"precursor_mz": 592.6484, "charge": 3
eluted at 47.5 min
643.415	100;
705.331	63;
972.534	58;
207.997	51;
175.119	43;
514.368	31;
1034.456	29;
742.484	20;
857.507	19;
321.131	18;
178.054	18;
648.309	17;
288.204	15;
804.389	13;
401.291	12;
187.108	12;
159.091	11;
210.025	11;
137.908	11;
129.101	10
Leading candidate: AVHAGPDGVDDVELLLR (0.99)
Modifications: none
Share of listed intensity explained: 75%
Bonds covered: 10 of 16
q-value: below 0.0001
Source protein: DNA repair protein RecN (RAM_30900, A0A9R0UBF2)
Location: 423-439
Organism: Amycolatopsis mediterranei
Fragment assignments:
175.119,y(1)
288.204,y(2)
401.291,y(3)
514.368,y(4)
643.415,y(5)
648.309,b(7)
705.331,b(8)
742.484,y(6)
804.389,b(9)
857.507,y(7)
972.534,y(8)
1034.456,b(11)

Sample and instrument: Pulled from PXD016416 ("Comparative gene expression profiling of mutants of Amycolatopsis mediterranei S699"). Source organism: Amycolatopsis mediterranei S699. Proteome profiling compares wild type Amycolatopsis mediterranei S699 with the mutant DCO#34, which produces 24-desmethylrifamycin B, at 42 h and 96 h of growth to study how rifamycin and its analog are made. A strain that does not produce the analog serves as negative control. Sample details: material: cells. Proteins were cut into peptides with trypsin. MS/MS acquired on Q Exactive.